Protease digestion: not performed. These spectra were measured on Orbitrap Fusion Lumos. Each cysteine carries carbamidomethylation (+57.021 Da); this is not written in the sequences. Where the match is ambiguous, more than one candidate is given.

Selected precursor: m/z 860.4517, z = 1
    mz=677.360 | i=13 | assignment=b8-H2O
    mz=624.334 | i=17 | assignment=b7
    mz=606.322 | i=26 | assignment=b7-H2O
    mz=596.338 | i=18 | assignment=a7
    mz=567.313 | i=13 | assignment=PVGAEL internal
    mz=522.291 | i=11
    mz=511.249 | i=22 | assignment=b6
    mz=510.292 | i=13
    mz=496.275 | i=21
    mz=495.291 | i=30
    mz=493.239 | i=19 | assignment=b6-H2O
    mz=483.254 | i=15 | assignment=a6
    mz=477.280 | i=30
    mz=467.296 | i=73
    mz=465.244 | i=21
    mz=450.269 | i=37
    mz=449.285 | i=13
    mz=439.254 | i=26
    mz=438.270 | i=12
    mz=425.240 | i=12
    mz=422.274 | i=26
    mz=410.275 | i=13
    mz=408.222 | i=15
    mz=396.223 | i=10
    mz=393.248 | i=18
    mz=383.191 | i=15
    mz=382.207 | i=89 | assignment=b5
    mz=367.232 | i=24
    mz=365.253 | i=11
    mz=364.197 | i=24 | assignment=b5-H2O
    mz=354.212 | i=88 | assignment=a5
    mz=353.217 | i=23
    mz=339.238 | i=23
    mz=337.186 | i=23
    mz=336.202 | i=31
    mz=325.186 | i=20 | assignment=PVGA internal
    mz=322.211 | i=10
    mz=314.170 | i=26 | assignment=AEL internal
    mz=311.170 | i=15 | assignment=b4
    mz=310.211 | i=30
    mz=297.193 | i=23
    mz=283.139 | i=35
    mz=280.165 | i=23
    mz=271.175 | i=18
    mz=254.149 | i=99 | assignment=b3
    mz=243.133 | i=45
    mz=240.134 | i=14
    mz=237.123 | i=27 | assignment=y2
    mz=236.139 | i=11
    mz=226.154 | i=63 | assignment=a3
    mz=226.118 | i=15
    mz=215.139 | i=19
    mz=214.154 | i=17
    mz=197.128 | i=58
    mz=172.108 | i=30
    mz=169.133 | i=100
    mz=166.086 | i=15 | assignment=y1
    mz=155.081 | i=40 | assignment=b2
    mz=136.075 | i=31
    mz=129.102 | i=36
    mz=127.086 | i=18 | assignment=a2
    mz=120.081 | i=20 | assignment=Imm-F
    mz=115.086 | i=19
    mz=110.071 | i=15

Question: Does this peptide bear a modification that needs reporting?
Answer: No, there is none to report.

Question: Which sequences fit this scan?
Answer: GPVGAELAF
Conf.: 0.85

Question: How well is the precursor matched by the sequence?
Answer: The theoretical value, m/z 860.4512, yields a relative error of +0.5 ppm.

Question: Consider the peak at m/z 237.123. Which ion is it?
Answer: The ion observed at m/z 237.123 is y2. It represents the last 2 residues (AF), charge 1+.

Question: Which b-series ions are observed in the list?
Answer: b2, b3, b4, b5, b6 and b7.